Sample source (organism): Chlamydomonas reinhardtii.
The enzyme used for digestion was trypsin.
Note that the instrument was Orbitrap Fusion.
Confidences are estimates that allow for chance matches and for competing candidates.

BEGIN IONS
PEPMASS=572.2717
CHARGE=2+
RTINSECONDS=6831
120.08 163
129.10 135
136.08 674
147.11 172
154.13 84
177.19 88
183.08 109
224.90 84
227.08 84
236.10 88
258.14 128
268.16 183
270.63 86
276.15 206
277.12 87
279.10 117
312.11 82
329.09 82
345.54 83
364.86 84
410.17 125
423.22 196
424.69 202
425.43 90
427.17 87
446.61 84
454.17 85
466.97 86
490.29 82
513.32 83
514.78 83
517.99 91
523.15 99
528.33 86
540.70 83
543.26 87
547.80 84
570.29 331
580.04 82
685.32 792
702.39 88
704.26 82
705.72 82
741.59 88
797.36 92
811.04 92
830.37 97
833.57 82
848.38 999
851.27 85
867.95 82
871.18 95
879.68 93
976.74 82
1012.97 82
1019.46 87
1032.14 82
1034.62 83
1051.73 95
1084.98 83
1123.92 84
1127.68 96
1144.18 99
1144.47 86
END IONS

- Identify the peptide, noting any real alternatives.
  (-17.03)-QAIYDFFEK, 0.99

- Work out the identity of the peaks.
  848.38 -> y6, 685.32 -> y5, 136.08 -> imm. Y, 570.29 -> y4, 276.15 -> y2, 424.69 -> y6++, 423.22 -> y3, 268.16 -> a3, 147.11 -> y1, 120.08 -> imm. F, 129.10 -> y1-H2O, 258.14 -> y2-H2O, 410.17 -> int. DFF, 279.10 -> int. YD, 183.08 -> b2, 830.37 -> y6-H2O, 277.12 -> int. FE